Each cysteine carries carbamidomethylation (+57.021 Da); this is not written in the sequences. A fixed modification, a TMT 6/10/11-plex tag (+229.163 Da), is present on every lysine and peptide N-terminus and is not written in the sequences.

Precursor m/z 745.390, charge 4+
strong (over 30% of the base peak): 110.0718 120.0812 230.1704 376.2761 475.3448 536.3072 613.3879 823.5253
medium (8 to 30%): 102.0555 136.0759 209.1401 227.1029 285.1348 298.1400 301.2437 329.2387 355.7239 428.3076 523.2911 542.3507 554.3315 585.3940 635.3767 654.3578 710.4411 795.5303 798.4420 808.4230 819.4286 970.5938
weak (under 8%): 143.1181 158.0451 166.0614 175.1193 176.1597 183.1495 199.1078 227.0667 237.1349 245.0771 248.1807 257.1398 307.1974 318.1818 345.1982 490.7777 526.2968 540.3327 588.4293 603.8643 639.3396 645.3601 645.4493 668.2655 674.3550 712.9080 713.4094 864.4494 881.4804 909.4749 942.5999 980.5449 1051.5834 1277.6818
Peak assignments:
y_1 +K 376.2761
y_2 +C 536.3072
y_3 +V 635.3767
y_4 +Y 798.4420
b_1 +V 329.2387
b_2 +V 428.3076
b_3 +N 542.3507
b_4 +A 613.3879
b_5 +P 710.4411
b_6 +I 823.5253
b_7 +F 970.5938
b_8^2+ +H 554.3315
b_9^2+ +V 603.8643
b_13^2+ 819.4286
y_5-CH4SO 881.4804
y_6-CH4SO 980.5449
y_7-CH4SO 1051.5834
y_9-CH4SO 1277.6818
a_1 301.2437
a_4 585.3940
a_6 795.5303
a_7 942.5999
PE-CO internal 199.1078
HV-CO internal 209.1401
PE internal 227.1029
HV internal 237.1349
FH-CO internal 257.1398
FH internal 285.1348
PEA internal 298.1400
imm(E) 102.0555
imm(H) 110.0718
imm(F) 120.0812
imm(Y) 136.0759
cleaved tag 230.1704
Ranked matches:
1. VVNAPIFHVNSDDPEAVM[Oxidation]YVCK - firm
Mods: oxidation on M18
Formula: C127[13C]8H210N30[15N]2O39S2
Matched intensity: 77%
Cleavages seen: 14 of 21
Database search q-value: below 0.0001
Protein match: 2-oxoglutarate dehydrogenase complex component E1 (Ogdh, Q60597)

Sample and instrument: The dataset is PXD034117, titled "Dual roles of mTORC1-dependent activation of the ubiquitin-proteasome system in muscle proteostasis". Organism of origin: Mus musculus. For digestion, trypsin was used. Instrument of acquisition: Q Exactive HF.